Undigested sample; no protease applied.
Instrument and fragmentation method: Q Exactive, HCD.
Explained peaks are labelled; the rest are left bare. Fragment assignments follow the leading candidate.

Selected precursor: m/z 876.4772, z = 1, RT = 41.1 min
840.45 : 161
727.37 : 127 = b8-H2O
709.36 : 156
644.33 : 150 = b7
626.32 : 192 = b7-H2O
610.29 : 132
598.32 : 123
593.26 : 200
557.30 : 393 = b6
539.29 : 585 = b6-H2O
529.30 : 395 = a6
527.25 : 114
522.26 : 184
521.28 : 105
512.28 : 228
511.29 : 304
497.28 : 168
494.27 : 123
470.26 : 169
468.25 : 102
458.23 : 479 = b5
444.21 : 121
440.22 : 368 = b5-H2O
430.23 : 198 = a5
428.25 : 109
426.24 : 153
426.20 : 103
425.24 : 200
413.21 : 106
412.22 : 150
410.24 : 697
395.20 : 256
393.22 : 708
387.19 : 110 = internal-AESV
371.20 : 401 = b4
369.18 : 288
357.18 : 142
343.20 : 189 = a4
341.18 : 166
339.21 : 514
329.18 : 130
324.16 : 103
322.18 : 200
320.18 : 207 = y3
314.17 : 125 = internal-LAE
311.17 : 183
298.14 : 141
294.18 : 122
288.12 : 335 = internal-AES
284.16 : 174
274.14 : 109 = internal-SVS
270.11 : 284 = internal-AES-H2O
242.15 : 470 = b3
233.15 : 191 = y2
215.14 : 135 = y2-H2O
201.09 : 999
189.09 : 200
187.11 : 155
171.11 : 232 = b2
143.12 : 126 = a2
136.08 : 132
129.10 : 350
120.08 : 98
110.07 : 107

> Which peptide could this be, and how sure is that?
GLAESVSTL (confident)

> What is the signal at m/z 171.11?
The peak at m/z 171.11 is the ion b2, which here means the first 2 residues (GL), charge 1+.

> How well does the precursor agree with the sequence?
The theoretical value, m/z 876.4673, yields a relative error of +11.3 ppm.